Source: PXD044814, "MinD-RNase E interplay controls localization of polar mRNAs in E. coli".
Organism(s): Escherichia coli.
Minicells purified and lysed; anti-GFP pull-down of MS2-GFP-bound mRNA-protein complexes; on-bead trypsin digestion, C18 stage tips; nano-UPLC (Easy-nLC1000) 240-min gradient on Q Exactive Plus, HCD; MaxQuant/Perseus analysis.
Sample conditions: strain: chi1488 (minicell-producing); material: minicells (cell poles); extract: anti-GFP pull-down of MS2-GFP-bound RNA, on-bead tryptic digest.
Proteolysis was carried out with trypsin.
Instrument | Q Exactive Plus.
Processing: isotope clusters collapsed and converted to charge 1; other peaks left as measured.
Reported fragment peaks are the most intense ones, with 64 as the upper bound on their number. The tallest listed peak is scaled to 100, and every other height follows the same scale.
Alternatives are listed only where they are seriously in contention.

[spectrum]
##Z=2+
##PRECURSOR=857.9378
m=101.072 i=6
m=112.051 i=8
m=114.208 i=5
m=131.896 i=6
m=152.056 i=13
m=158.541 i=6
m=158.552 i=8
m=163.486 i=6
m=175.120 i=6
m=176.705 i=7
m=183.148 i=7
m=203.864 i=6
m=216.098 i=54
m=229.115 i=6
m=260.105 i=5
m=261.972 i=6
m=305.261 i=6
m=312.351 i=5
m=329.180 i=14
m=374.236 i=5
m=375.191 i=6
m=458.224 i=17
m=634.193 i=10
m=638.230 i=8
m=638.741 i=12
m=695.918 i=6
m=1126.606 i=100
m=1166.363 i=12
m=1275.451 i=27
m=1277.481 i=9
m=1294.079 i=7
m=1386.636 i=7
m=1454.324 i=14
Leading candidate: SQIEMPIDDNVVLNK
Probability correct: 0.90
PTMs: none
Theoretical neutral mass: 1713.8607 Da
Matched intensity: 47%
Bond coverage: 5 of 14
From protein: Putative transport protein YbjL (ybjL, P60871)
Organism: Escherichia coli
Neutral mass: 1713.861 Da
Order taken from the database: S1-Q2, P6-V12, L13-K15
Labelled peaks:
* 374.236 = y3+
* 1126.606 = y10+
* 216.098 = b2+
* 329.180 = b3+
* 458.224 = b4+
* 101.072 = Q immonium